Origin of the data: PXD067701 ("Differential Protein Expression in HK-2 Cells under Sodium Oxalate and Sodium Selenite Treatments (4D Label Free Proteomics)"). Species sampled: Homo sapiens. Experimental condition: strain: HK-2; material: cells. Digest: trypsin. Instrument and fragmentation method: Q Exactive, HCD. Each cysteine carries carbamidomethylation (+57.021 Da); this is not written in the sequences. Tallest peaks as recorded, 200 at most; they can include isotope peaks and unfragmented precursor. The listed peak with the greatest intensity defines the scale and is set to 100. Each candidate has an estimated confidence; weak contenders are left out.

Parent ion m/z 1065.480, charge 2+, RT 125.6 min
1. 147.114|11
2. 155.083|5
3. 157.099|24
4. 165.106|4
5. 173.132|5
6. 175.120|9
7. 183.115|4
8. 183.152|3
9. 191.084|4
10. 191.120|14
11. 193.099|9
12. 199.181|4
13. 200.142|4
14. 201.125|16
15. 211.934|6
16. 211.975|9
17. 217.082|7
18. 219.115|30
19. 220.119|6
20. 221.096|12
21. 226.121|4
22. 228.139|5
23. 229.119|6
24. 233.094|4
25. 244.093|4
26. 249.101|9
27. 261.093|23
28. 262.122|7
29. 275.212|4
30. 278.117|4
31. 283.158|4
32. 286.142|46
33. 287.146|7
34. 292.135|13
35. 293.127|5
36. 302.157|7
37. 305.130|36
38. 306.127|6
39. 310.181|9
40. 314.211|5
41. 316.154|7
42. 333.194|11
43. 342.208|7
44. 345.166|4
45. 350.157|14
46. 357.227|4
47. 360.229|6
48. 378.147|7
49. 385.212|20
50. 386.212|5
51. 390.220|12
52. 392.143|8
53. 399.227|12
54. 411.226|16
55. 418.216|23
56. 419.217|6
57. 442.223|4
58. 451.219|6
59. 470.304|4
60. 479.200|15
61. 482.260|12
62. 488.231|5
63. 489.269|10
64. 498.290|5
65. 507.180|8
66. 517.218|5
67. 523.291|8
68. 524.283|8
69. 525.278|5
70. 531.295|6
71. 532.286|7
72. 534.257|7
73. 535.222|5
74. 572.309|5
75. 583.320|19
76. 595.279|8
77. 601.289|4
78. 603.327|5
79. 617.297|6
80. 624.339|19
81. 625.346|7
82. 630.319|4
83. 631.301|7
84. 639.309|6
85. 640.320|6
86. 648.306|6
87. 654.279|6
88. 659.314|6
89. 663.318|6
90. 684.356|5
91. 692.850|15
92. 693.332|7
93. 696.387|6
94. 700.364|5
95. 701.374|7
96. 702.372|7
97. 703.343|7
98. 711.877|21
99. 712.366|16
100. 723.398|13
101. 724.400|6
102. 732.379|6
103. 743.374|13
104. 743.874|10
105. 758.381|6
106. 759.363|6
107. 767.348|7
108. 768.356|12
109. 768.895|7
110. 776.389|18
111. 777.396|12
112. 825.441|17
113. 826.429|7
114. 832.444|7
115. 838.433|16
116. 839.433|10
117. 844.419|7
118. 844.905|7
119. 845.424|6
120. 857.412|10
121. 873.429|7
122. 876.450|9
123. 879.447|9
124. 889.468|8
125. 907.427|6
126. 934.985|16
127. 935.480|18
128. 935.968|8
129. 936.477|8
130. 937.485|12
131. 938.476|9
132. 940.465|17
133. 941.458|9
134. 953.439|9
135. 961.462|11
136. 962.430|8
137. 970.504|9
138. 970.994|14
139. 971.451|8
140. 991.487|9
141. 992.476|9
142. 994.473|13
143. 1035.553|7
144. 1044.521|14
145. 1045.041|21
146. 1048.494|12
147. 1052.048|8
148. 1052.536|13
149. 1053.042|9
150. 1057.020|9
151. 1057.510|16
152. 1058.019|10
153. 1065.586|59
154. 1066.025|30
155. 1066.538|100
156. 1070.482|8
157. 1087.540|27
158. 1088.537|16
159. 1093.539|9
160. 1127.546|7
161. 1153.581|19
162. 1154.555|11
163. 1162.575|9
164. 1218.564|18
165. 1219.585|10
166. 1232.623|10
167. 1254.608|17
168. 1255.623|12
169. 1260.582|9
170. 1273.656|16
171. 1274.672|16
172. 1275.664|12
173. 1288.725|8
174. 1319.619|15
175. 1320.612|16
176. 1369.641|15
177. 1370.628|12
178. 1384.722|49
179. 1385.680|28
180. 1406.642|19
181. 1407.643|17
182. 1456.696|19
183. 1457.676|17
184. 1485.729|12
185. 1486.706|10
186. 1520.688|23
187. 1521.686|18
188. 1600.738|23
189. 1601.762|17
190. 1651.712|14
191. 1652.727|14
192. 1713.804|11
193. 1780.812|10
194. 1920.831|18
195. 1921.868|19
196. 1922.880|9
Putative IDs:
  AFMEMNSTMFDELTATYK	0.99
Mods: none
Elemental formula: C93H140N20O31S3
Intensity explained: 17%
Species: Homo sapiens
Observed mass: 2128.945 Da
Residues the ladder does not order: A1-F2
Labelled peaks: y1 at 147.114; a2 at 191.120; b2 at 219.115; b2 M+1 at 220.119; y2 at 310.181; b3 at 350.157; y3 at 411.226; b4 at 479.200; y4 at 482.260; y5 at 583.320; y10-NH3++ at 601.289; y6 at 696.387; y7 at 825.441; y8 at 940.465; y9 at 1087.540; y9 M+1 at 1088.537; y10 at 1218.564; y11 at 1319.619; y11 M+1 at 1320.612; y12 at 1406.642; y12 M+1 at 1407.643; y13 at 1520.688; y13 M+1 at 1521.686; y14 at 1651.712; y14 M+1 at 1652.727; y15 at 1780.812